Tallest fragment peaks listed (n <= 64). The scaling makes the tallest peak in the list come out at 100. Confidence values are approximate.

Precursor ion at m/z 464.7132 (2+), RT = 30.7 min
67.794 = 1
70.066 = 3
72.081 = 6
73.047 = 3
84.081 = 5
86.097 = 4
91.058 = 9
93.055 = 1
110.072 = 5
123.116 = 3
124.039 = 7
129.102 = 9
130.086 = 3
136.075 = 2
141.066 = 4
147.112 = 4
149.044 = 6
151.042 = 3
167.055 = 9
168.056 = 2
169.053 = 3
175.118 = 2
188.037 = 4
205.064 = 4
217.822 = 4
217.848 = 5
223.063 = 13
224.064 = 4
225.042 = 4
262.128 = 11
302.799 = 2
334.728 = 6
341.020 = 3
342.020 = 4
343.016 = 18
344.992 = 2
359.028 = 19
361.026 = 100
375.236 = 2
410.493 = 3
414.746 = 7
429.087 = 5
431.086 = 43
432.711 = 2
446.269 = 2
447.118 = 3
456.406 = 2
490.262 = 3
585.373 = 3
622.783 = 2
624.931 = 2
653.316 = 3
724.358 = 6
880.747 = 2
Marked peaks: 175.118 y1, 375.236 y3, 490.262 y4, 653.316 y5, 724.358 y6, 205.064 b2, 141.066 b2-CH4SO, 432.711 parent-CH4SO^2, 86.097 Imm-L/I, 136.075 Imm-Y
Likeliest peptide: GM[+15.9949]AYDLSR
Confidence: 90%
Modified residues: oxidation on M2
Formula: C38H61N11O14S
Precursor mass error: -0.2 ppm
Cleavages seen: 5 of 7
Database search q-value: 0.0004
Order not shown by the fragments: G1-M2, L6-S7

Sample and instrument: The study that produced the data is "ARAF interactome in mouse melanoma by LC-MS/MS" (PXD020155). The sample analysed here came from Mus musculus. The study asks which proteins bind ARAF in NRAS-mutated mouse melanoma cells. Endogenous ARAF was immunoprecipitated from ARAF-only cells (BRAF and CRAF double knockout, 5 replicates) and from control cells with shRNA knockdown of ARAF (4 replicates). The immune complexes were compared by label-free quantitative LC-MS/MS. Experimental condition: strain: NRAS-mutated mouse melanoma cells; material: cultured melanoma cells; medium: HAM F-12 with 10% fetal bovine serum; extract: anti-ARAF immunoprecipitation, on-bead tryptic digest. The enzyme used for digestion was trypsin. Instrument: Q Exactive HF-X; fragmentation: HCD.